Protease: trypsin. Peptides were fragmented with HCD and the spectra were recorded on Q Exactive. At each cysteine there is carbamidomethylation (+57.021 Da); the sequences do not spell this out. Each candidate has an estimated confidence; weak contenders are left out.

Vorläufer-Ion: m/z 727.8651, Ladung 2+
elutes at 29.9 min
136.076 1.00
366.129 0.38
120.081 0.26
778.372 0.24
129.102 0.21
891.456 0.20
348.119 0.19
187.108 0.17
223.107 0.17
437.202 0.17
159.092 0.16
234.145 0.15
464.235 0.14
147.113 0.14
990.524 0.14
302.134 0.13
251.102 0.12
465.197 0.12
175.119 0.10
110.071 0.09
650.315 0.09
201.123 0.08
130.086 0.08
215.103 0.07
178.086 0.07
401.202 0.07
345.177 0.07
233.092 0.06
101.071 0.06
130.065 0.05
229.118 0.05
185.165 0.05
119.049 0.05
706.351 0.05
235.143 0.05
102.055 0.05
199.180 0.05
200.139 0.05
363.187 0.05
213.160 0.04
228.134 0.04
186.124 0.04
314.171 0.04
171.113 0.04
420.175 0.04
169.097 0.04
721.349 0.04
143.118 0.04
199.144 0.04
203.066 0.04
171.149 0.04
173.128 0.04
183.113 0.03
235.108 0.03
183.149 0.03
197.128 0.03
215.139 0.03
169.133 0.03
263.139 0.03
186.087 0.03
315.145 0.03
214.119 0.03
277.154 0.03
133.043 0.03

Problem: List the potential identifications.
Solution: YSDVVLGAWTESK (very high)

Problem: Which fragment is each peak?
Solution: 136.076 is immonium Y, 366.129 is b3, 778.372 is y7, 129.102 is y1-H2O, 891.456 is y8, 348.119 is b3-H2O, 187.108 is int DV-CO, 223.107 is a2, 437.202 is a4, 159.092 is immonium W, 234.145 is y2, 464.235 is y4, 147.113 is y1, 990.524 is y9, 302.134 is int SDV, 251.102 is b2, 465.197 is b4, 650.315 is y5, 130.086 is y1-NH3, 215.103 is int DV, 401.202 is int SDVV, 345.177 is y3-H2O, 233.092 is b2-H2O, 185.165 is int VL-CO, 102.055 is immonium E, 363.187 is y3, 213.160 is int VL, 314.171 is int DVV, 171.113 is int LG, 721.349 is y6, 143.118 is int LG-CO, 199.144 is int VV, 203.066 is int SD, 171.149 is int VV-CO, 315.145 is int GAW

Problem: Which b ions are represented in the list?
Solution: b2, b3 and b4.

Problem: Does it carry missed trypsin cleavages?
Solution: Count: 0.